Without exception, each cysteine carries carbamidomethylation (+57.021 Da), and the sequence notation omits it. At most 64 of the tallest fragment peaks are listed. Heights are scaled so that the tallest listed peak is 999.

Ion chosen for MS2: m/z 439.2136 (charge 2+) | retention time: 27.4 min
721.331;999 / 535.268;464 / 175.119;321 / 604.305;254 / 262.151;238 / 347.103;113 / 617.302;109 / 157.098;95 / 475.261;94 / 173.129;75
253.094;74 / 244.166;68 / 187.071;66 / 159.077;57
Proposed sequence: GVGECISR, probability 99%
PTMs: only the fixed ones; Molecular formula: C34H60N12O13S; Error: +0.3 ppm; Intensity explained: 78%; Cleavages seen: 4 of 7; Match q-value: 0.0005; Protein: Mitochondrial carrier protein (THAPS_16746, B5YM46); Stretches of unproven order: G1-V2, G3-E4, C5-I6
What each peak is:
721.331;999 = y6 / 535.268;464 = y4 / 175.119;321 = y1 / 604.305;254 = ? / 262.151;238 = y2 / 347.103;113 = internal GEC / 617.302;109 = ? / 157.098;95 = b2 / 475.261;94 = ? / 173.129;75 = ?
253.094;74 = ? / 244.166;68 = ? / 187.071;66 = internal GE / 159.077;57 = internal GE-28

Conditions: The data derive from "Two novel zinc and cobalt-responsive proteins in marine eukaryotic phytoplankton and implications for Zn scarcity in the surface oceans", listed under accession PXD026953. The sample: organism: Thalassiosira pseudonana; strain: CCMP1335; material: whole cells; treatment: cobalt added (no zinc); time: log phase; medium: EDTA-buffered trace metal seawater medium. Digested with trypsin. Mass spectrometer used: Q Exactive.